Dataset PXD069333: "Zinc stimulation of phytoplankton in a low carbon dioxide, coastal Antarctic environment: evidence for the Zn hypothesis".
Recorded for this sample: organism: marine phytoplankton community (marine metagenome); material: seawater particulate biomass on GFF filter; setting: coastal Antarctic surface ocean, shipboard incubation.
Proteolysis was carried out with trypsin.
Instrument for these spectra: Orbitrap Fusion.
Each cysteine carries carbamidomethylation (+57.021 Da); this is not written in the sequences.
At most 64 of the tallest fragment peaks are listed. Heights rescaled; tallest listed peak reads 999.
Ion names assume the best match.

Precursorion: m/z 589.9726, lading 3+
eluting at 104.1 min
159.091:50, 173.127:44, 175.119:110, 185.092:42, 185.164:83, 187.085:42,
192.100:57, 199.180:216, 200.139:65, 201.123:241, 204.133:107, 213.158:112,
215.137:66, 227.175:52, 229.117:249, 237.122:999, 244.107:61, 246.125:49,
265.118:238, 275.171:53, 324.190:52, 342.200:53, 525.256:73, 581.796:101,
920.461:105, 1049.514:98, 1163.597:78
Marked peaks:
mz,ion
185.164,int VL-CO
199.180,int LI-CO
201.123,int EV-CO
204.133,y2+
213.158,int VL
227.175,int LI
229.117,int EV
237.122,a2+
265.118,b2+
275.171,y3+
324.190,int EVL-H2O
342.200,int EVL
525.256,y10++
581.796,y11++
920.461,y9+
1049.514,y10+
Assignment: TYEVLIEETKDTAAGK [90%]
Calculated monoisotopic mass: 1766.8938 Da
Intensity explained: 81%
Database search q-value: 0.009
Neutral mass: 1766.896 Da